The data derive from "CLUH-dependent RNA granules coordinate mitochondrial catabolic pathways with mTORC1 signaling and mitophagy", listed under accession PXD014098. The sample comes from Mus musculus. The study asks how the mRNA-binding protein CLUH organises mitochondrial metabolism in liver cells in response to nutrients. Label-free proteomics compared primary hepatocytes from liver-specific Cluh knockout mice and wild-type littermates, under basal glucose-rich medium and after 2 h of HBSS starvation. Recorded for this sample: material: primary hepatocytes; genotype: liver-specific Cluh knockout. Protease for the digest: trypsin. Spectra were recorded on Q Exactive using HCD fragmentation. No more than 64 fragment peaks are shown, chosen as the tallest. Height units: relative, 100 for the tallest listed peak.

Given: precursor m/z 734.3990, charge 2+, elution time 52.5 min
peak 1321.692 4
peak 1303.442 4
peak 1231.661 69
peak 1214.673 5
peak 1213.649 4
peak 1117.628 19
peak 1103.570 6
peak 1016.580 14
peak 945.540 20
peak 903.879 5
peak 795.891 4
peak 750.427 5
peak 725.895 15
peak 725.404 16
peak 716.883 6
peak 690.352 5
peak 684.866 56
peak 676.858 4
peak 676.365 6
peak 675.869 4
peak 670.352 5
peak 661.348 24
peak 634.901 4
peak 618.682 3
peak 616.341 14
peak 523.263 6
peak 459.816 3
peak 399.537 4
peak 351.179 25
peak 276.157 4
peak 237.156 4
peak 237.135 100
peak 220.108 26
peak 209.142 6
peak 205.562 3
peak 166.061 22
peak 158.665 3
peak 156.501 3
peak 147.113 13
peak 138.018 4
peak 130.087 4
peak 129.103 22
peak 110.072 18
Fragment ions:
mz,ion
237.135,b2
1231.661,y11
684.866,y12++
351.179,b3
661.348,b12++
129.103,y1-H2O
945.540,y8
1117.628,y10
110.072,Imm-H
725.404,precursor-H2O++
725.895,precursor-NH3++
616.341,y11++
1016.580,y9
147.113,y1
676.365,y12-H2O++ iso1
209.142,a2
523.263,b5
276.157,y2
1321.692,b12
675.869,y12-H2O++
1213.649,y11-H2O
130.087,y1-NH3
Rank 1: VHNTASALRELEK
Conf.: 0.99
Alternative assignments: none found
Mods: none; Theoretical neutral mass: 1466.7841 Da; Error: -0.5 ppm; Cleavages seen: 7 of 12; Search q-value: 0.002; Species: Mus musculus; Observed mass: 1466.783 Da